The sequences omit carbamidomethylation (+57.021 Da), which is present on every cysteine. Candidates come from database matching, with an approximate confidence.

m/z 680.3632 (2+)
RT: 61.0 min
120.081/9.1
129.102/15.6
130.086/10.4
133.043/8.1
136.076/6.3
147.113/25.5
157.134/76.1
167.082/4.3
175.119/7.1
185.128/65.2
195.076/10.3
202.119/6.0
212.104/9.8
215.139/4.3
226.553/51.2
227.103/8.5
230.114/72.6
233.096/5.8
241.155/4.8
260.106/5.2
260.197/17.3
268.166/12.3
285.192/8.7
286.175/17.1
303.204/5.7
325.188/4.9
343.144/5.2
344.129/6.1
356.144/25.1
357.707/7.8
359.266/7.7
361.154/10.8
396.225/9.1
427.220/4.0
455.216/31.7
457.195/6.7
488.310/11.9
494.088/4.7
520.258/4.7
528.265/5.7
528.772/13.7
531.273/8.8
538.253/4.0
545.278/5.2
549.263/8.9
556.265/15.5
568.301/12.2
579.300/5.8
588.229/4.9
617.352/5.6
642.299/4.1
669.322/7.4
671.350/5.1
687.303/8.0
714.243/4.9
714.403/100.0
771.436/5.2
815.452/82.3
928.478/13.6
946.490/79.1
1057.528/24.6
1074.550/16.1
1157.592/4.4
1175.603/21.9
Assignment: ALTQMTPEEVIK
Conf.: secure
Modified residues: none; Elemental formula: C59H102N14O20S; Matched intensity: 79%; Bonds covered: 10 of 11; Protein match: NADH-quinone oxidoreductase subunit NuoF (CBS1_03035, A0ABX5QRD5); Species: Fervidobacterium changbaicum; Order not shown by the fragments: A1-L2
Ions assigned:
120.081/9.1 unknown
129.102/15.6 y1-H2O+
130.086/10.4 y1-NH3+
133.043/8.1 unknown
136.076/6.3 unknown
147.113/25.5 y1+
157.134/76.1 a2+
167.082/4.3 unknown
175.119/7.1 unknown
185.128/65.2 b2+
195.076/10.3 unknown
202.119/6.0 int. TQ-CO
212.104/9.8 int. TQ-H2O
215.139/4.3 int. LT
226.553/51.2 unknown
227.103/8.5 int. PE
230.114/72.6 int. TQ
233.096/5.8 int. MT
241.155/4.8 unknown
260.106/5.2 int. QM
260.197/17.3 y2+
268.166/12.3 b3-H2O+
285.192/8.7 unknown
286.175/17.1 b3+
303.204/5.7 unknown
325.188/4.9 unknown
343.144/5.2 int. TQM-H2O
344.129/6.1 unknown
356.144/25.1 int. PEE
357.707/7.8 y6++
359.266/7.7 y3+
361.154/10.8 int. TQM
396.225/9.1 b4-H2O+
427.220/4.0 unknown
455.216/31.7 int. PEEV
457.195/6.7 int. TPEE
488.310/11.9 y4+
494.088/4.7 unknown
520.258/4.7 unknown
528.265/5.7 unknown
528.772/13.7 y9-H2O++
531.273/8.8 unknown
538.253/4.0 unknown
545.278/5.2 b5+
549.263/8.9 unknown
556.265/15.5 unknown
568.301/12.2 int. PEEVI
579.300/5.8 y10-H2O++
588.229/4.9 unknown
617.352/5.6 y5+
642.299/4.1 unknown
669.322/7.4 unknown
671.350/5.1 unknown
687.303/8.0 unknown
714.243/4.9 unknown
714.403/100.0 y6+
771.436/5.2 unknown
815.452/82.3 y7+
928.478/13.6 y8-H2O+
946.490/79.1 y8+
1057.528/24.6 y9-NH3+
1074.550/16.1 y9+
1157.592/4.4 y10-H2O+
1175.603/21.9 y10+

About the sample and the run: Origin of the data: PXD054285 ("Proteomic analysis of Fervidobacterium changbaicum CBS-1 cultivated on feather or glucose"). The sample was sourced from Fervidobacterium changbaicum. Sample conditions: strain: CBS-1; genome: CP026721. Enzyme used for proteolysis: trypsin. Spectra were acquired on Orbitrap Exploris 480.